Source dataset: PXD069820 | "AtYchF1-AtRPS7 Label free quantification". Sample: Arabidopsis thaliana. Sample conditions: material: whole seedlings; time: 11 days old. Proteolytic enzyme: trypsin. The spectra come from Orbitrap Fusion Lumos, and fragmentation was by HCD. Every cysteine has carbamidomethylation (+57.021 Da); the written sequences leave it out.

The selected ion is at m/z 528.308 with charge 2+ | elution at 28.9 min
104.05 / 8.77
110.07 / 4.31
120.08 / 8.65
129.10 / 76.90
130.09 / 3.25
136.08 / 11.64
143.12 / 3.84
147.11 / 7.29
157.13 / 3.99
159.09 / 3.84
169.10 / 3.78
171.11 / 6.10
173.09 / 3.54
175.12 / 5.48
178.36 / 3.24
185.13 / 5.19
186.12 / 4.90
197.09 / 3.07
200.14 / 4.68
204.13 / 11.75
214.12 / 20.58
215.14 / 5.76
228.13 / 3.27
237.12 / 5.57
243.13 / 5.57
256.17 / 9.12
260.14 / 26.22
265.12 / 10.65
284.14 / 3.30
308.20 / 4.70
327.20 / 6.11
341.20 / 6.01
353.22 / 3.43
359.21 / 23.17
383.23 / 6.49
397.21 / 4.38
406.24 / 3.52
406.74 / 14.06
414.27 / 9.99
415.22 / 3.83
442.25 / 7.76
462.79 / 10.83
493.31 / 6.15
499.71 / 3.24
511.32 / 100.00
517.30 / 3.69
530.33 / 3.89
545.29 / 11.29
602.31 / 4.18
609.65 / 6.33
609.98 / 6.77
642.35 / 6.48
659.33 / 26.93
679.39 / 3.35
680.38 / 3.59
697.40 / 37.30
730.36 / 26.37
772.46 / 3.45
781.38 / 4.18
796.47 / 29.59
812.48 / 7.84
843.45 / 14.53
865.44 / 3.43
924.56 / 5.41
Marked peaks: 147.11 -> y1; 204.13 -> y2; 414.27 -> y4; 511.32 -> y5; 256.17 -> y5^2; 697.40 -> y6; 796.47 -> y7; 924.56 -> y8; 462.79 -> y8^2; 260.14 -> b2; 359.21 -> b3; 545.29 -> b4; 129.10 -> y1-H2O; 130.09 -> y1-NH3; 186.12 -> y2-H2O; 680.38 -> y6-NH3; 341.20 -> b3-H2O; 517.30 -> a4; 143.12 -> internal IG-CO; 171.11 -> internal IG; 284.14 -> internal WP; 308.20 -> internal PPI; 104.05 -> M immonium; 159.09 -> W immonium
Interpretation: MKVWPPIGK
Reliability: 99%
Modifications: none
Chemical formula: C51H82N12O10S
Measured neutral mass: 1054.601 Da
Peptide ends: one end was not made by the enzyme